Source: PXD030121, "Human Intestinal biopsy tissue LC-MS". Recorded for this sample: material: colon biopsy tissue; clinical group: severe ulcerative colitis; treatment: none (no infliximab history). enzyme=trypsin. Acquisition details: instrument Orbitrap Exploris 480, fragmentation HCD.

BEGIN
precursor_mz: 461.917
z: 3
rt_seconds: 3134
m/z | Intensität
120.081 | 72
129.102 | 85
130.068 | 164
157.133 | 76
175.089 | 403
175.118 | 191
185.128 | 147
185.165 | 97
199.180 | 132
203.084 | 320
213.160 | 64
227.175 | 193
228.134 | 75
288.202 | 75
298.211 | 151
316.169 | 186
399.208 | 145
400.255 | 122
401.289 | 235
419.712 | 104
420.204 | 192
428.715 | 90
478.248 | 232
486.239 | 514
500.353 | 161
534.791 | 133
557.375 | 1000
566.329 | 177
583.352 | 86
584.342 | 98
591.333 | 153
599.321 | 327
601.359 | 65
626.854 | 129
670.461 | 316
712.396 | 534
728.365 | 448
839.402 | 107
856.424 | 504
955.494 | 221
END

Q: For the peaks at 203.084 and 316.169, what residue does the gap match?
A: The two peaks differ by 113.085; this matches leucine or isoleucine (L/I), residue mass 113.084.

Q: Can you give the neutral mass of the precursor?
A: The calculation (m/z − 1.00728) × 3 returns 1382.729 Da.

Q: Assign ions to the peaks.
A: [(175.118, "y1 +R"), (399.208, "y3 +SH"), (486.239, "y4 +S"), (599.321, "y5 +L"), (728.365, "y6 +E"), (856.424, "y7 +Q"), (428.715, "y7 2+"), (955.494, "y8 +V"), (478.248, "y8 2+"), (534.791, "y9 2+ +L"), (591.333, "y10 2+ +L"), (626.854, "y11 2+ +A"), (203.084, "b2 +MA"), (316.169, "b3 +L"), (839.402, "y7-NH3"), (419.712, "y7-H2O 2+"), (420.204, "y7-NH3 2+"), (175.089, "a2"), (157.133, "int. AL-CO"), (185.128, "int. AL"), (185.165, "int. LV-CO"), (199.180, "int. LL-CO"), (213.160, "int. LV"), (227.175, "int. LL"), (228.134, "int. VQ"), (298.211, "int. ALL")]

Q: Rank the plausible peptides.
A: MALLVQELSSHR (very high, 99%)

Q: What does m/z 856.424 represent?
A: At m/z 856.424: y7, corresponding to the last 7 residues (QELSSHR), charge 1+.

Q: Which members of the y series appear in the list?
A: y1, y3, y4, y5, y6, y7, y8, y9, y10 and y11.

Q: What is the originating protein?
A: Steroid receptor RNA activator 1 (SRA1, Q9HD15), residues 149 to 160.